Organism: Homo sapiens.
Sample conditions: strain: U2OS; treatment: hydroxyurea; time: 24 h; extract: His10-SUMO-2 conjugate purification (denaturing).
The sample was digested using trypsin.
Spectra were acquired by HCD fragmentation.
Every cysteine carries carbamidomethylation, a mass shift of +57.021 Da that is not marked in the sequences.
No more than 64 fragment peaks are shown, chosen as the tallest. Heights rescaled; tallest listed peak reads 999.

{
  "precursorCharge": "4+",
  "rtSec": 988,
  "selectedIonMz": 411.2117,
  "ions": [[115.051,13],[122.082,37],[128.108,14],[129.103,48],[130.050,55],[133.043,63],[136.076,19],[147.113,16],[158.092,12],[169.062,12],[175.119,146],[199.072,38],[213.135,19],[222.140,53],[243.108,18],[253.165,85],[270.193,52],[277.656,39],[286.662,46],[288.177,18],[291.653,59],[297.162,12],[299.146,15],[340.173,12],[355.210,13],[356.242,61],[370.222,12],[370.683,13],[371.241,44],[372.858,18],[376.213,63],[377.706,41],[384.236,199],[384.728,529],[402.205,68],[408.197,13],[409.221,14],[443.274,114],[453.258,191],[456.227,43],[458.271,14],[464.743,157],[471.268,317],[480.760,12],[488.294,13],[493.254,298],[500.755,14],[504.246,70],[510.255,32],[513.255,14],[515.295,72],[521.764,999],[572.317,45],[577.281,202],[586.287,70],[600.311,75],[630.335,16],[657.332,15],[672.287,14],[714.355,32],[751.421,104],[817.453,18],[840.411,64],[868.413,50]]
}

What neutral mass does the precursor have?
Mass (neutral) 1640.818 Da, computed as (m/z − 1.00728) × 4.

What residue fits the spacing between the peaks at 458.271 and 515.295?
The gap comes to 57.024. The residue that fits is glycine (G), residue mass 57.021.

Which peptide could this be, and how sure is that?
IRGGSEGGCPRGSPVR
Probability: 0.99

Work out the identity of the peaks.
internal GG at 115.051, Imm-C(cam) at 133.043, y1-NH3 at 158.092, y1 at 175.119, b2-NH3 at 253.165, b2 at 270.193, b6-H2O++ at 291.653, a4 at 356.242, y3 at 371.241, y7-NH3++ at 376.213, b4 at 384.236, y7++ at 384.728, a5 at 443.274, b5-H2O at 453.258, y8-NH3++ at 456.227, y4 at 458.271, y8++ at 464.743, b5 at 471.268, y9++ at 493.254, y15+++ at 510.255, y10-NH3++ at 513.255, y5 at 515.295, y10++ at 521.764, a6 at 572.317, y11-H2O++ at 577.281, y11++ at 586.287, b6 at 600.311, b7 at 657.332, b8 at 714.355, y7-NH3 at 751.421

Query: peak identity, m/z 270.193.
The peak at m/z 270.193 belongs to b2, i.e. the first 2 residues (IR), charge 1+.

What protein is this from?
Stromal cell-derived factor 2-like protein 1 (SDF2L1, Q9HCN8), residues 84 to 99.

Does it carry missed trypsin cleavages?
2 in total, after R2 and R11.